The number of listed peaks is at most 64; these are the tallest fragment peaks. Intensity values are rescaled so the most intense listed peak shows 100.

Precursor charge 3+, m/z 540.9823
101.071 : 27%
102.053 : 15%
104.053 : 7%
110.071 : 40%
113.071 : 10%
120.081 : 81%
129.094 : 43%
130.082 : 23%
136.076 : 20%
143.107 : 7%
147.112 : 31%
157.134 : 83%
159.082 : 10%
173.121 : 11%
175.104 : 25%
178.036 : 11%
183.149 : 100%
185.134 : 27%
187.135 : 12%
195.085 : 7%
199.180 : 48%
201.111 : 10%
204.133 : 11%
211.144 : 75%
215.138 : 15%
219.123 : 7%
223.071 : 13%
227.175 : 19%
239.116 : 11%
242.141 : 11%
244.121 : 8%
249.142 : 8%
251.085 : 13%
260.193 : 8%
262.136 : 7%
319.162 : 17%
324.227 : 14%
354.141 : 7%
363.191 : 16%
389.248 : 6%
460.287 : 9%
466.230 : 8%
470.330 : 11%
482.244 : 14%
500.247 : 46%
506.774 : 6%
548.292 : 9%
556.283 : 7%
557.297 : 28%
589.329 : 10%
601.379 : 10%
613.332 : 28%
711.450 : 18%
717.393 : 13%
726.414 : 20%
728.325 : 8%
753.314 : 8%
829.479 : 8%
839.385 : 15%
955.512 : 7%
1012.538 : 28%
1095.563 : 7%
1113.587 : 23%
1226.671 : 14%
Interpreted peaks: 147.112 is y1 | 262.136 is y2 | 363.191 is y3 | 500.247 is y4 | 613.332 is y5 | 726.414 is y6 | 955.512 is y8 | 1012.538 is y9 | 506.774 is y9(2+) | 1113.587 is y10 | 557.297 is y10(2+) | 1226.671 is y11 | 548.292 is y10-18(2+) | 157.134 is a2 | 324.227 is internal LPL | 354.141 is internal HTD | 101.071 is imm Q | 110.071 is imm H
Best hit: ALPLLTGTQLIHTDK
ID confidence: 99%
Modified residues: none
Theoretical neutral mass: 1619.9247 Da
Precursor mass error: +0.3 ppm
Matched intensity: 34%
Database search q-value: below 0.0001
Source protein: Heterochromatin protein 1-binding protein 3 (HP1BP3, Q5ZM33)
Organism: Gallus gallus
Residues the ladder does not order: A1-L4, T8-Q9

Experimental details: The specimen is from Gallus gallus. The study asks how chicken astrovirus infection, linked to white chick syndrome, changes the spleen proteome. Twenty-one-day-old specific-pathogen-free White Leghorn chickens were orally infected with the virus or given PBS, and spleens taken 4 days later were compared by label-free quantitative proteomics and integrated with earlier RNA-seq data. Sample conditions: strain: specific-pathogen-free White Leghorn; material: spleen; time: 4 days post-infection. Digestion was done with trypsin. Mass spectrometer: Q Exactive.